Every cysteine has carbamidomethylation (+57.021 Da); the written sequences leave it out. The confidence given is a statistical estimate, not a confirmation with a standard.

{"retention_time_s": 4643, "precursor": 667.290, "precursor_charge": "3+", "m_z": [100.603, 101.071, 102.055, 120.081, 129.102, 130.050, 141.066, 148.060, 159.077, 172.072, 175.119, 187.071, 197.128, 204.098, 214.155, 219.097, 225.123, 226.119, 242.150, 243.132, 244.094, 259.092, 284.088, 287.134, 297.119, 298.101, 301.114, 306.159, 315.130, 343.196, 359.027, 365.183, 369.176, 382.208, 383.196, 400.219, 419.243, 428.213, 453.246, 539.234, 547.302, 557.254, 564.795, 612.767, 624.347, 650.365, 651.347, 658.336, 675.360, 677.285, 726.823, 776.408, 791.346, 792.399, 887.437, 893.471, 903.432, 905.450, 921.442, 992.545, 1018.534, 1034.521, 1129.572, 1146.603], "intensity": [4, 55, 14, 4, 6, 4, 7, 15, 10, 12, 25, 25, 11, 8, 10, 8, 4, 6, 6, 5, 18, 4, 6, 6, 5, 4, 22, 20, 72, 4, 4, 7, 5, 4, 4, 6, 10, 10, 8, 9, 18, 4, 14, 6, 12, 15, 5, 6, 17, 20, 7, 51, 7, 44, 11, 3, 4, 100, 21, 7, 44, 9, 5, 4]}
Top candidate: RPSPHDEEEFEVEEAAE
Certainty: 85%
Close rivals: other 15%
Calculated monoisotopic mass: 1998.8443 Da | Intensity explained: 10% | From protein: Microtubule-associated protein 2 (MAP2, P11137) | Species: Homo sapiens | Neutral mass: 1998.848 Da | Cleavage: one end was not made by the enzyme
Assignments:
  102.06 imm E
  120.08 imm F
  130.05 y1-H2O
  148.06 y1
  219.10 y2
  539.23 b9^2+
  612.77 b10^2+
  677.29 b11^2+
  726.82 b12^2+
  791.35 b13^2+

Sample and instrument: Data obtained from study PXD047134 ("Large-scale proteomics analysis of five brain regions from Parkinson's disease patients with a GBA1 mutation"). Source organism: Homo sapiens. Conditions of this sample: material: brain tissue; clinical group: idiopathic Parkinson's disease. Cleaved with trypsin. Fragmentation: HCD; instrument: Q Exactive HF.